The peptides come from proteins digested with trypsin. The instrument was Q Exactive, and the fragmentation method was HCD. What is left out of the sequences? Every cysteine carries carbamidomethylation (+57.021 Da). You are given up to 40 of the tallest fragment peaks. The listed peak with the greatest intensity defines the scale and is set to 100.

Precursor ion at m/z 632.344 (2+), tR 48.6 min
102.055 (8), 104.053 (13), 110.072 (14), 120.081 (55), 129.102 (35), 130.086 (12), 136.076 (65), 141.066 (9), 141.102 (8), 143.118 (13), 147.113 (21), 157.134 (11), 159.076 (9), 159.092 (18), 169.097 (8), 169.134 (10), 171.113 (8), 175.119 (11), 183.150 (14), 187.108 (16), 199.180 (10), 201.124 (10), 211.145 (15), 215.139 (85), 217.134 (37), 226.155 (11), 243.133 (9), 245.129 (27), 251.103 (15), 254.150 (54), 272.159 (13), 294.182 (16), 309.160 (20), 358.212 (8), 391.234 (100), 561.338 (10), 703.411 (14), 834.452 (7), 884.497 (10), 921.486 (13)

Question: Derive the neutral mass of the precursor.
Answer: The value is 1262.673 Da, the product of (m/z − 1.00728) and 2.

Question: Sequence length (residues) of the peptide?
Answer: 13 residues.

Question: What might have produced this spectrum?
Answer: GTLASMAAGLPFK
Chance of being right: 99%

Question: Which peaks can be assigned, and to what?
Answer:
104.053: Imm-M
120.081: Imm-F
129.102: y(1)-18
130.086: y(1)-17
141.066: b(2)-18
143.118: int GL-28
147.113: y(1)
159.076: b(2)
171.113: int GL
183.150: int LP-28
211.145: int LP
215.139: int TL
217.134: int PF-28
245.129: int PF
254.150: b(3)-18
272.159: b(3)
294.182: y(2)
358.212: int LPF
391.234: y(3)
561.338: y(5)
703.411: y(7)
834.452: y(8)
921.486: y(9)